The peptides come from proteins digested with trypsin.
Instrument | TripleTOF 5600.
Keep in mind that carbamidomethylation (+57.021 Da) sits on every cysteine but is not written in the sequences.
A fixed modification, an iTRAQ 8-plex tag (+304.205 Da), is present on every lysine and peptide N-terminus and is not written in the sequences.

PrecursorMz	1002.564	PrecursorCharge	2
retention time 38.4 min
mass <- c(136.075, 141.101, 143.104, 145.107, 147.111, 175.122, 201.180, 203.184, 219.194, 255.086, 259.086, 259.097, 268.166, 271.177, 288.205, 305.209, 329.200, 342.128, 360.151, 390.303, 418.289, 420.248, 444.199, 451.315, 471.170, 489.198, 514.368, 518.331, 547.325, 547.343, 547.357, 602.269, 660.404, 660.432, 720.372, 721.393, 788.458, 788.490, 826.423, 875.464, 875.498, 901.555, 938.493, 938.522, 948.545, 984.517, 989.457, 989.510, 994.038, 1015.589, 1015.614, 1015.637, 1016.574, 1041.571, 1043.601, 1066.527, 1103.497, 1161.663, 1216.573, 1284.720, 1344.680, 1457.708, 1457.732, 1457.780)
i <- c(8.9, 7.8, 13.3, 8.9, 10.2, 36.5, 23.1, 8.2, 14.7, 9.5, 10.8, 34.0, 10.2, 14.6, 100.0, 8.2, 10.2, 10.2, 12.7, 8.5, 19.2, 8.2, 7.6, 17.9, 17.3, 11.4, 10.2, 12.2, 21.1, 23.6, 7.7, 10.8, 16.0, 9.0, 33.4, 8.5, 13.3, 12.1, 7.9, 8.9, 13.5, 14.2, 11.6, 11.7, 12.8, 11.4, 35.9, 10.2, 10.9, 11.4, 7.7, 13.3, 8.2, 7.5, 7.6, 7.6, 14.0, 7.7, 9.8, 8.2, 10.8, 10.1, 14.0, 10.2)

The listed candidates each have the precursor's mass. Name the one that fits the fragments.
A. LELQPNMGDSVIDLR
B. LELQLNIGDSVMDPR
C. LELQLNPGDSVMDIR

C, that is, LELQLNPGDSVMDIR. Matches (b and y ions) = 8 for A, 11 for B and 14 for C.

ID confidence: confident
Assignments: y2 (288.21) | y1 (175.12) | y9 (989.46) | y6 (720.37) | b2 (547.34) | b1 (418.29) | y2-NH3 (271.18) | b5 (901.56) | y10 (1103.50) | y13 (1457.73) | b4 (788.49) | precursor-NH3^2 (994.04) | y12 (1344.68) | b3 (660.43) | a1 (390.30) | b9 (1284.72) | b6 (1015.61)